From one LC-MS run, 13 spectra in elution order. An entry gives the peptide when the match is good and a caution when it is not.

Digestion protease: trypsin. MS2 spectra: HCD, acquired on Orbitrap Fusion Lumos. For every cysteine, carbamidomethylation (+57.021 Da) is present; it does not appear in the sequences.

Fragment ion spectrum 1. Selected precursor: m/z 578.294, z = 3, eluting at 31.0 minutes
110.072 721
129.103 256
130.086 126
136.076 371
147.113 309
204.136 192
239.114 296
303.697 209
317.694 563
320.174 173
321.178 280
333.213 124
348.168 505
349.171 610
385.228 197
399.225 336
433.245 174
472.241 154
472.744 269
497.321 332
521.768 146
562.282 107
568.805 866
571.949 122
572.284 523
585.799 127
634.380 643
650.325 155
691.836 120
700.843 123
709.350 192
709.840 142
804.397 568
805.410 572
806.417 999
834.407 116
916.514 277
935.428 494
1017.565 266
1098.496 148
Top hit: RLINHYMNQETQGK selected as M+1 (0.99)
Chemical formula: C73H118N24O23S | Bond coverage: 10 of 13 | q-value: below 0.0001
Fragment annotation: 110.072 imm H, 129.103 y1-H2O, 130.086 y1-NH3, 136.076 imm Y, 147.113 y1, 204.136 y2, 317.694 b5^2+, 399.225 b6^2+, 433.245 y4, 497.321 b4, 521.768 b8^2+, 562.282 y5, 571.949 precursor-H2O^3+, 572.284 precursor-NH3^3+, 585.799 b9^2+, 634.380 b5, 650.325 b10^2+, 691.836 b11-H2O^2+, 700.843 b11^2+, 804.397 y7, 935.428 y8, 1098.496 y9

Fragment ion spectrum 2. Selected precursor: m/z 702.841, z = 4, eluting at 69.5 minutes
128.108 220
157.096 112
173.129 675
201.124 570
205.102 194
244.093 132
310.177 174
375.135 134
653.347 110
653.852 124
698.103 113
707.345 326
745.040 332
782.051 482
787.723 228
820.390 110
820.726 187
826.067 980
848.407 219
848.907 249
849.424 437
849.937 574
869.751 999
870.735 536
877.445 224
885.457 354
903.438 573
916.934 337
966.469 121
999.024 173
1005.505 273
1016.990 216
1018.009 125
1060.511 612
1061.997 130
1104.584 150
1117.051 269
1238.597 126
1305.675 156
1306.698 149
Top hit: VTMDQLSTVHHEMGHVQYYLQYK selected as M+1 (0.99)
Chemical formula: C125H187N33O37S2 | Bond coverage: 14 of 22 | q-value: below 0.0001
Fragment annotation: 173.129 a2, 201.124 b2, 244.093 internal-DQ, 310.177 y2, 375.135 internal-MDQ, 707.345 y17^3+, 745.040 y18^3+, 787.723 y19^3+, 826.067 y20^3+, 848.407 y13^2+, 848.907 y13^2+ isotope, 869.751 y21^3+, 877.445 y6, 903.438 y22^3+, 916.934 y14^2+, 966.469 y15^2+, 1005.505 y7, 1016.990 y16^2+, 1060.511 y17^2+, 1104.584 y8, 1117.051 y18^2+, 1238.597 y20^2+

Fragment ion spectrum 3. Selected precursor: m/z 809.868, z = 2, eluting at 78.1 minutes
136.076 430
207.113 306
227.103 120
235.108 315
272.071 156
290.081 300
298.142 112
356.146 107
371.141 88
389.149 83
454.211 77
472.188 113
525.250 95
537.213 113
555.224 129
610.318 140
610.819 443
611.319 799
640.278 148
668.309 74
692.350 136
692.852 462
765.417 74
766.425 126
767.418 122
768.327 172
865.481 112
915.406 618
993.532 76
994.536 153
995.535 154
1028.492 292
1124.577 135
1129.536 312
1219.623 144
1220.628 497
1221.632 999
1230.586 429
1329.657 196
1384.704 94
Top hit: ECVTTLFQDACFK (0.99)
Chemical formula: C70H107N17O23S2 | Bond coverage: 8 of 12 | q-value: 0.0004
Fragment annotation: 272.071 b2-H2O, 290.081 b2, 371.141 b3-H2O, 389.149 b3, 454.211 y3, 472.188 b4-H2O, 525.250 y4, 640.278 y5, 915.406 y7, 1028.492 y8, 1129.536 y9, 1230.586 y10, 1329.657 y11

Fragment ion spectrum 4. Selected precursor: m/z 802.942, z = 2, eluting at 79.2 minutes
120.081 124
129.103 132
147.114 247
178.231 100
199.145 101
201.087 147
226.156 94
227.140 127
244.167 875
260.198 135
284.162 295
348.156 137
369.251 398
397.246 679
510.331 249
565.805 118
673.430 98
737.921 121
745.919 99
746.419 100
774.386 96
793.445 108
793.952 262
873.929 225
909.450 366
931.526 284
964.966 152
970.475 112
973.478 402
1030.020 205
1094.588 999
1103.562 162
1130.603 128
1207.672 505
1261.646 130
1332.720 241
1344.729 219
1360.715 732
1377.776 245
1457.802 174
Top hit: EFPYRIPLNMVPK selected as M+1 (0.90)
Chemical formula: C76H118N18O18S | Bond coverage: 5 of 12 | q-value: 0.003
Fragment annotation: 120.081 imm F, 129.103 y1-H2O, 147.114 y1, 226.156 y2-H2O, 227.140 y2-NH3, 244.167 y2, 565.805 b9^2+, 737.921 y12^2+, 1130.603 b9, 1261.646 b10, 1332.720 a11, 1360.715 b11, 1457.802 y12-NH3

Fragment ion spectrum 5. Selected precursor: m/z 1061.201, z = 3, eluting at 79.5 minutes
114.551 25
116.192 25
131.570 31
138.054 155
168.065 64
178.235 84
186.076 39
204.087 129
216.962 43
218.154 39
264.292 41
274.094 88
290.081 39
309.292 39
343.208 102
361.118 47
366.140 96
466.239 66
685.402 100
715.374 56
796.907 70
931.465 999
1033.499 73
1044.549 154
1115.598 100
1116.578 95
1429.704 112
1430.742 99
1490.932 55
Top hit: RLTISNPTSSDTGVYICEAALPGSAFEPAR selected as M+1 (0.60)
Fragment annotation: 290.081 internal-CE, 343.208 y3, 361.118 internal-CEA, 466.239 y9^2+, 685.402 b6, 715.374 b14^2+, 796.907 b15^2+, 931.465 y9, 1033.499 b19^2+, 1044.549 y10, 1115.598 y11, 1429.704 b14

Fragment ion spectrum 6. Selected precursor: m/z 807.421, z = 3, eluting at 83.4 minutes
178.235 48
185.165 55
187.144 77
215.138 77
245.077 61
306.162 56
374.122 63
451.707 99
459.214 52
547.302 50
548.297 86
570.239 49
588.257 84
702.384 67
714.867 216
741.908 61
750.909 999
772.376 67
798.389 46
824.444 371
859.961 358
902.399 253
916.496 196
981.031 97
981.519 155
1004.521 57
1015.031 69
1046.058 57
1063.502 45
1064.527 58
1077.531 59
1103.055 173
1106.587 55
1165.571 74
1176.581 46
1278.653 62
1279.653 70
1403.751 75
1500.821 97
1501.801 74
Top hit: LTDEELAFPPLSPSRETFLEK selected as M+1 (0.90)
Chemical formula: C110H171N25O36 | Bond coverage: 8 of 20 | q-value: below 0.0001
Fragment annotation: 187.144 a2, 215.138 b2, 245.077 internal-DE, 374.122 internal-DEE, 459.214 b4, 570.239 b5-H2O, 588.257 b5, 702.384 y12^2+, 741.908 y13-H2O^2+, 750.909 y13^2+, 772.376 b7, 824.444 y14^2+, 859.961 y15^2+, 916.496 y16^2+, 981.031 y17^2+, 1103.055 y19^2+, 1106.587 y9, 1176.581 y10-NH3, 1403.751 y12, 1500.821 y13

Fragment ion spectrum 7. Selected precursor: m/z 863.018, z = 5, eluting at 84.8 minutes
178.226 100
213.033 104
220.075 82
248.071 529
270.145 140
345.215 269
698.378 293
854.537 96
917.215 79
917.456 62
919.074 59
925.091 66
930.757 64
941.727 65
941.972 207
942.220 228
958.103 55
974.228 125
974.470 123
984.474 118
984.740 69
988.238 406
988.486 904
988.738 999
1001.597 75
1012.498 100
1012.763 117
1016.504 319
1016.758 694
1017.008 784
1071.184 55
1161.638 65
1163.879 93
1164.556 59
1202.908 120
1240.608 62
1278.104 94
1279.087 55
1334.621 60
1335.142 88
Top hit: SCIGETSETRQCEDEELEHLRLLEPHCFPLSLVPTK selected as M+1 (0.55)
Fragment annotation: 220.075 a2, 248.071 b2, 345.215 y3, 698.378 y12^2+, 854.537 y8, 1001.597 y9, 1161.638 y10

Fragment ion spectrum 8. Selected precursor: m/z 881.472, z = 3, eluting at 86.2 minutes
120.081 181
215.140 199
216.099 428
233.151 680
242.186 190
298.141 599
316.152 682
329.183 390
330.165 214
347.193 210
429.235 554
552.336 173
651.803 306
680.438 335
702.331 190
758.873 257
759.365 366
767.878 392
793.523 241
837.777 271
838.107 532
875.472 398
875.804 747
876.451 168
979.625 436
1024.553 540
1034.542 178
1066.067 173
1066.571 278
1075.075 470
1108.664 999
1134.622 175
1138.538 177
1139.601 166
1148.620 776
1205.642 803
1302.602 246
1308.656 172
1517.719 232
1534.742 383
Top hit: DTVIKPLLVEPEGIEREETFNTL (0.90)
Chemical formula: C118H192N28O40 | Bond coverage: 10 of 22 | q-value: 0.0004
Fragment annotation: 120.081 imm F, 215.140 y2-H2O, 216.099 internal-NT, 233.151 y2, 242.186 internal-IK, 298.141 b3-H2O, 316.152 b3, 329.183 y3-H2O, 330.165 y3-NH3, 347.193 y3, 429.235 b4, 758.873 y13-H2O^2+, 759.365 y13-NH3^2+, 767.878 y13^2+, 875.472 precursor-H2O^3+, 875.804 precursor-NH3^3+, 979.625 b9, 1024.553 b18^2+, 1034.542 y18-H2O^2+, 1066.067 b19-H2O^2+, 1066.571 b19-NH3^2+, 1075.075 b19^2+, 1108.664 b10, 1138.538 y9, 1139.601 b20-H2O^2+, 1148.620 b20^2+, 1205.642 b21^2+, 1308.656 y11, 1517.719 y13-NH3, 1534.742 y13

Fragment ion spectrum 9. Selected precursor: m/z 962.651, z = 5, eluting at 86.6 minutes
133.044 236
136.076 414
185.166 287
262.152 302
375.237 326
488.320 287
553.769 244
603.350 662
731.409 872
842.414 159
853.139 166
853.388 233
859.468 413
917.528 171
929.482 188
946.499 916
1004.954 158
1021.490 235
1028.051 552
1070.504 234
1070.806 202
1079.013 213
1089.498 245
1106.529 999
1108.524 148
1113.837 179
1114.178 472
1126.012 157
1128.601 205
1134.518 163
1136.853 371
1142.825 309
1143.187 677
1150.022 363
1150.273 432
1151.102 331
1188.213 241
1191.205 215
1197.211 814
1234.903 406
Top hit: LVM[Oxidation]DVAHIHEECCKGNVLECLQDGERVMSYICSQQDILSR selected as M+1 (0.85)
Chemical formula: C198H323N59O68S6 | Bond coverage: 14 of 39 | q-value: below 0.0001
Fragment annotation: 133.044 imm C(cam), 136.076 imm Y, 185.166 a2, 262.152 y2, 375.237 y3, 488.320 y4, 553.769 y9^2+, 603.350 y5, 731.409 y6, 859.468 y7, 929.482 y8-NH3, 946.499 y8, 1004.954 b17^2+, 1021.490 y17^2+, 1070.504 y18-NH3^2+, 1079.013 y18^2+, 1089.498 y9-NH3, 1106.529 y9, 1113.837 b28^3+, 1114.178 b28^3+ isotope, 1126.012 b19^2+, 1134.518 y19-NH3^2+, 1197.211 b30^3+, 1234.903 b31^3+

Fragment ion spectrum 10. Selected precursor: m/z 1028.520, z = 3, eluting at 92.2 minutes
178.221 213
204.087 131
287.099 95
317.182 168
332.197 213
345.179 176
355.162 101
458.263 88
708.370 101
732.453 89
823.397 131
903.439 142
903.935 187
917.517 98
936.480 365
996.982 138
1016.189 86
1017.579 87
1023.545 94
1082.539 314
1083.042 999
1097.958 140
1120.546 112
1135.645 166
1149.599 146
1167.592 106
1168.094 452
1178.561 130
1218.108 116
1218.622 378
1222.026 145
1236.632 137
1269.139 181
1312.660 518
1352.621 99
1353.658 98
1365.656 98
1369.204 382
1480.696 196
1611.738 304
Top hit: TSGVLSTTGIPFDREQ[Deamidated]QEAFDVVVEVTR selected as M+2 (0.35) or TSGVLSTTGIPFDREQQ[Deamidated]EAFDVVVEVTR selected as M+2 (0.35)
Fragment annotation (first sequence): 345.179 b4, 458.263 b5, 708.370 b14-NH3^2+, 917.517 b10, 1083.042 y18^2+, 1168.094 y20^2+, 1218.622 y21^2+, 1269.139 y22^2+, 1312.660 y23^2+, 1369.204 y24^2+

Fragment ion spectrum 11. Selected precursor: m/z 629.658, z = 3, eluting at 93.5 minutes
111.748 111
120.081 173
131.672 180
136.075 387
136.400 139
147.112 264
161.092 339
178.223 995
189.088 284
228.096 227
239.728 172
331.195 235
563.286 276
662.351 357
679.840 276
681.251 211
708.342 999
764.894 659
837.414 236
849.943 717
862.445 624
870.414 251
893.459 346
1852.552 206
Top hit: TSGLLGPTLYAEVGDIMK, carrying a sodium ion in place of a proton (+21.982 Da) at an undetermined site (0.40)
Fragment annotation: 136.075 imm Y, 147.112 y1, 161.092 a2, 189.088 b2, 228.096 b3-H2O, 563.286 y5, 662.351 y6, 679.840 y12^2+, 708.342 y13^2+, 764.894 y14^2+, 849.943 y16^2+, 893.459 y17^2+

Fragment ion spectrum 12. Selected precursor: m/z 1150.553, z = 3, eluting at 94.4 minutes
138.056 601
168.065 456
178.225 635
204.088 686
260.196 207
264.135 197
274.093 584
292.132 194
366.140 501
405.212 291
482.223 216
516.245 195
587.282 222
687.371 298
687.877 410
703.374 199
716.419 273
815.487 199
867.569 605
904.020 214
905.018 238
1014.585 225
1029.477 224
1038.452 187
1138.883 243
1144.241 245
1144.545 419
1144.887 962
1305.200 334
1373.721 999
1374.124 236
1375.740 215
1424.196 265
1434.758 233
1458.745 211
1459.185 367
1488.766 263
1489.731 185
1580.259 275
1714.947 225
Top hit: QYLQAVGMFRDFSDSSQ[Deamidated]DPDFAQVVELDLK (0.50) or QYLQAVGMFRDFSDSSQDPDFAQVVELDLK selected as M+1 (0.40)
Fragment annotation (first sequence): 260.196 y2, 264.135 a2, 292.132 b2, 405.212 b3, 516.245 b4-NH3, 587.282 b5-NH3, 687.371 y12^2+, 687.877 y12^2+ isotope, 703.374 b6, 716.419 y6, 815.487 y7, 1014.585 y9, 1144.545 precursor-H2O^3+, 1144.887 precursor-NH3^3+, 1373.721 y12, 1374.124 y24^2+, 1459.185 y26^2+, 1488.766 y13

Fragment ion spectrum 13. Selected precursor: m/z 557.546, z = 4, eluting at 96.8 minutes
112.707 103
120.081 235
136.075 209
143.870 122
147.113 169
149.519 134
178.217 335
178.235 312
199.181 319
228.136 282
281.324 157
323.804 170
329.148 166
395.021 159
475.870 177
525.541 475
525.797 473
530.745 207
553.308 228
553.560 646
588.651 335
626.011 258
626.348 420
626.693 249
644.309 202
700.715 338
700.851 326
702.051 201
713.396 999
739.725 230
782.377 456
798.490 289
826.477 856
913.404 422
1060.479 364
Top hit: LRASEVGLLLNFMGFHMYK selected as M+1 (0.90)
Chemical formula: C103H160N26O25S2 | Bond coverage: 7 of 18 | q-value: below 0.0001
Fragment annotation: 120.081 imm F, 136.075 imm Y, 147.113 y1, 228.136 internal-LN, 530.745 y8^2+, 644.309 y10^2+, 700.851 y11^2+, 713.396 b7, 782.377 y6, 798.490 a8, 826.477 b8, 913.404 y7, 1060.479 y8